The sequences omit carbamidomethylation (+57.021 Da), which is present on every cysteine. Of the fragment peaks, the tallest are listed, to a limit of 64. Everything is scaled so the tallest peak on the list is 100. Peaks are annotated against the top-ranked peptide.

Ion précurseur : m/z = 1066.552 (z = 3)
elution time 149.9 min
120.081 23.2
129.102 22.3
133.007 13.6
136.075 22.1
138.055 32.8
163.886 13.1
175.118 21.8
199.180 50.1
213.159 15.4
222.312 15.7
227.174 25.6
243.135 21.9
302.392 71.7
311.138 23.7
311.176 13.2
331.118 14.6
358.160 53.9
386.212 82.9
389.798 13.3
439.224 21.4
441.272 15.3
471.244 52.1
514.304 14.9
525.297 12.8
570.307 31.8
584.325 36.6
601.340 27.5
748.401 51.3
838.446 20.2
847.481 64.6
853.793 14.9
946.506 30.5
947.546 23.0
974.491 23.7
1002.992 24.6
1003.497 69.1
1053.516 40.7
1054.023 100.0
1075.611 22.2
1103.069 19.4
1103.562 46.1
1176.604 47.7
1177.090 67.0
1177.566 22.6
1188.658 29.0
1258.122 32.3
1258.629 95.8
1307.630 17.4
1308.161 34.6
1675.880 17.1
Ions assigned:
  175.118 y1+
  386.212 y3+
  514.304 y4+
  601.340 y5+
  748.401 y6+
  847.481 y7+
  1075.611 y9+
  1188.658 y10+
  1675.880 y15+
  838.446 y15++
  974.491 y18++
  1002.992 y19++
  1053.516 y20++
  1103.069 y21++
  1176.604 y22++
  1258.122 y23++
  1307.630 y24++
  227.174 b2+
  471.244 b4+
  584.325 b5+
  199.180 a2+
  213.159 int. LV
  243.135 int. LE
  311.138 int. YF
  358.160 int. LED
  441.272 int. VLEV
  120.081 immonium F
  136.075 immonium Y
  1054.023 y20++ isotope
  1103.562 y21++ isotope
  1177.090 y22++ isotope
Likeliest peptide: LLEDLVYFVTGGTNSGQ[Deamidated]DVLEVVFSKPNR
Confidence: likely, 70%
Runners-up: LLEDLVYFVTGGTN[Deamidated]SGQDVLEVVFSKPNR, unlikely, 20%

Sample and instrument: Organisms in this study: Mus musculus and Rattus norvegicus. Recorded for this sample: material: brain membrane fraction; treatment: none (input membranes); method: Q Exactive HF-X, HCD top25. Proteins were digested with trypsin. Fragmented using HCD.